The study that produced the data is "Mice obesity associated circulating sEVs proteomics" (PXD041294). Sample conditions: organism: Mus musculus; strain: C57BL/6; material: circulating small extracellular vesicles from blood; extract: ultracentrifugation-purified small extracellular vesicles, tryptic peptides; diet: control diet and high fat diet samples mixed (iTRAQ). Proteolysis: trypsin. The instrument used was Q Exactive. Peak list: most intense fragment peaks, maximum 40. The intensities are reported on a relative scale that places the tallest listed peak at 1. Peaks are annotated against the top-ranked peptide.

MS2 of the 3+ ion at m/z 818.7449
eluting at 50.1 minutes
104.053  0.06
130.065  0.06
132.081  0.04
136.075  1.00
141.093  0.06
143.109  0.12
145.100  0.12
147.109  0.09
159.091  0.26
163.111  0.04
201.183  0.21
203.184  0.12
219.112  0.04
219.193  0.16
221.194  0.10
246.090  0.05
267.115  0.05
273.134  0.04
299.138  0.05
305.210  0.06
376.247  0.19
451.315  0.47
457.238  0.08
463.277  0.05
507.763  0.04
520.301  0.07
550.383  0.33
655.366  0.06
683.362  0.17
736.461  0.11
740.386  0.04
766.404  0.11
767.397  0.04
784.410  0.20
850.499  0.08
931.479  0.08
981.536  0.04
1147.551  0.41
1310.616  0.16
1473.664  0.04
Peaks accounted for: immonium Y (136.08) | y1 (451.32) | b8 (1147.55) | y2 (550.38) | immonium W (159.09) | b5 (784.41) | b1 (376.25) | b4 (683.36) | b9 (1310.62) | y3 (736.46) | b5-H2O (766.40) | y4 (850.50) | b6 (931.48) | b3 (520.30) | cleaved tag (305.21) | a4 (655.37) | immonium M (104.05) | b2 (463.28) | int. MN (246.09) | b10 (1473.66) | y5 (981.54)
Putative peptide: (itraq8)-ASGYTFTDYYMNWVK(itraq8), probability 0.99
Mods: an iTRAQ 8-plex tag on the N-terminus and an iTRAQ 8-plex tag on K15
Formula: C101[13C]14H164N24[15N]2O31S
Cleavages seen: 13 of 14
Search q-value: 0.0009